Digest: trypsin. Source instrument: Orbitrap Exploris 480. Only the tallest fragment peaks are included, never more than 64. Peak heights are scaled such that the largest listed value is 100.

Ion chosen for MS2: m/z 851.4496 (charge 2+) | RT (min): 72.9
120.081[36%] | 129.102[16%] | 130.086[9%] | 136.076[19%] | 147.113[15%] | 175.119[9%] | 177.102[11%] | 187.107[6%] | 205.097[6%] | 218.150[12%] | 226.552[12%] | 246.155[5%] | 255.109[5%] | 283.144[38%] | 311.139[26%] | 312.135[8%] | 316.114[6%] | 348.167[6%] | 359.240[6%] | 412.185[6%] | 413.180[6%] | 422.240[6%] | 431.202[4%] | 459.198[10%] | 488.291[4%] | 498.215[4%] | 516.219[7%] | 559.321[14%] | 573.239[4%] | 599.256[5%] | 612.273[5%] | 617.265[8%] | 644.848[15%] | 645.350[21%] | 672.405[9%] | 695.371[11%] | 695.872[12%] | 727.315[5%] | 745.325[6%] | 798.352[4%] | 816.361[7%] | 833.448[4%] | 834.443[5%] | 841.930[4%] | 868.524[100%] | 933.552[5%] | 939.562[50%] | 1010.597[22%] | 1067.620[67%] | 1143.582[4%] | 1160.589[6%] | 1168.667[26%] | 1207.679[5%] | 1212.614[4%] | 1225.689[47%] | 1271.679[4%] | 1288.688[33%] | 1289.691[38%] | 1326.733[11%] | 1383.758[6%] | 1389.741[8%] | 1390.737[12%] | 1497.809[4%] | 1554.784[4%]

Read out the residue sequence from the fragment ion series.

Precursor: m/z 851.4496; charge: 2+; neutral mass: 1700.885 Da.

Stepping through the y ions from the C-terminus, beginning from water plus a proton (19.018):
y1 175.119: +156.101 = R
y2 246.155: +71.036 = A
y3 359.240: +113.085 = L/I
y5 559.321: +200.081 = a gap (could be A + E, in either order)
y6 672.405: +113.084 = L/I
y8 868.524: +196.119 = a gap (could be P + V, in either order)
y9 939.562: +71.038 = A
y10 1010.597: +71.035 = A
y11 1067.620: +57.023 = G
y12 1168.667: +101.047 = T
y13 1225.689: +57.022 = G
y14 1326.733: +101.044 = T
y15 1383.758: +57.025 = G
y 1497.809: +114.051 = possibly N, or G + G
From the final y ion to the whole peptide (MH+): 204.08 = a gap (could be F + G, in either order)

b fragments, read from the N-terminus, starting with one proton (1.007):
b2 205.097: +204.090 = a gap (could be F + G, in either order)
b 1143.582: +938.485 = residues left unassigned

So far the sequence reads [gap 204.090][gap 114.051]GTGTGAA[gap 196.119]L[gap 200.081]LAR, with masses in place of the unread parts. L = Leu or Ile.

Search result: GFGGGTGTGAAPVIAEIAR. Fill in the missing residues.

The gap of 204.090 is GF, calculated 204.090.
The gap of 114.051 is GG, calculated 114.043.
The gap of 196.119 is PV, calculated 196.121.
The gap of 200.081 is AE, calculated 200.080.
The peptide's calculated mass is 1700.885 Da.

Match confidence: 99%
Identified fragments:
120.081 imm F
175.119 y1
177.102 a2
205.097 b2
246.155 y2
359.240 y3
459.198 b6-H2O
516.219 b7-H2O
559.321 y5
617.265 b8-H2O
672.405 y6
745.325 b10-H2O
816.361 b11-H2O
868.524 y8
939.562 y9
1010.597 y10
1067.620 y11
1143.582 b14
1168.667 y12
1207.679 y13-H2O
1225.689 y13
1326.733 y14
1383.758 y15
1497.809 y17